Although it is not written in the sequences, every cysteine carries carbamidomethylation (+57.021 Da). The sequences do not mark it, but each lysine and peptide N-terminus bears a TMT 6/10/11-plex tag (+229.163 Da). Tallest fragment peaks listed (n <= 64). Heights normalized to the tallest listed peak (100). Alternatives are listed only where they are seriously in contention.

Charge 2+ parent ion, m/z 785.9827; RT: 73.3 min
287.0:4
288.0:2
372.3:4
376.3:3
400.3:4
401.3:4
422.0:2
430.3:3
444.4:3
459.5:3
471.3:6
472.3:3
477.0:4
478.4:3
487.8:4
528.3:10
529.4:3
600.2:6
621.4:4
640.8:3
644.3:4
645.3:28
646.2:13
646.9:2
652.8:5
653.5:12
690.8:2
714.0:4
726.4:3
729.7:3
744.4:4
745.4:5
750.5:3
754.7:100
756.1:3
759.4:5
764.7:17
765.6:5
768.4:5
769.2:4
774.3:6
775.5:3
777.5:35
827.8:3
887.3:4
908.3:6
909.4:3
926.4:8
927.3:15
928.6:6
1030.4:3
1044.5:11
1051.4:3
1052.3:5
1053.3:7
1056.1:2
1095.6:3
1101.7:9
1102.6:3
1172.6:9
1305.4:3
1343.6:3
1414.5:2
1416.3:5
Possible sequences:
1. GLAGPTTVPATK, 99%
Chemical formula: C65[13C]8H125N15[15N]2O20
Bond coverage: 7 of 11
Species: Mus musculus
Neutral mass: 1569.951 Da
Order not fixed by the main ion series: P5-T7, P9-T11
Explained peaks:
287.0:4 [b1]
288.0:2 [?]
372.3:4 [a2]
376.3:3 [y1]
400.3:4 [b2]
401.3:4 [?]
422.0:2 [?]
430.3:3 [?]
444.4:3 [?]
459.5:3 [?]
471.3:6 [b3]
472.3:3 [?]
477.0:4 [?]
478.4:3 [?]
487.8:4 [?]
528.3:10 [b4]
529.4:3 [b4+i]
600.2:6 [?]
621.4:4 [?]
640.8:3 [?]
644.3:4 [?]
645.3:28 [y4]
646.2:13 [y4+i]
646.9:2 [?]
652.8:5 [?]
653.5:12 [?]
690.8:2 [?]
714.0:4 [?]
726.4:3 [?]
729.7:3 [?]
744.4:4 [y5]
745.4:5 [?]
750.5:3 [?]
754.7:100 [?]
756.1:3 [?]
759.4:5 [?]
764.7:17 [?]
765.6:5 [?]
768.4:5 [?]
769.2:4 [?]
774.3:6 [?]
775.5:3 [?]
777.5:35 [?]
827.8:3 [?]
887.3:4 [?]
908.3:6 [?]
909.4:3 [?]
926.4:8 [b8]
927.3:15 [?]
928.6:6 [?]
1030.4:3 [?]
1044.5:11 [?]
1051.4:3 [?]
1052.3:5 [?]
1053.3:7 [?]
1056.1:2 [?]
1095.6:3 [?]
1101.7:9 [?]
1102.6:3 [?]
1172.6:9 [?]
1305.4:3 [?]
1343.6:3 [?]
1414.5:2 [?]
1416.3:5 [?]

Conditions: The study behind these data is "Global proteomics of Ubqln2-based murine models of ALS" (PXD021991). The study covers Homo sapiens and Mus musculus. The sample: material: hippocampus; tmt channels: Ubqln2 knockout and wild type littermates mixed; method: TMT10-plex SPS-MS3, Orbitrap Fusion; fraction: 10. The proteins were cleaved with trypsin. MS2 fragmentation method: CID. Fragments were measured at unit resolution, so match them within 0.5 m/z.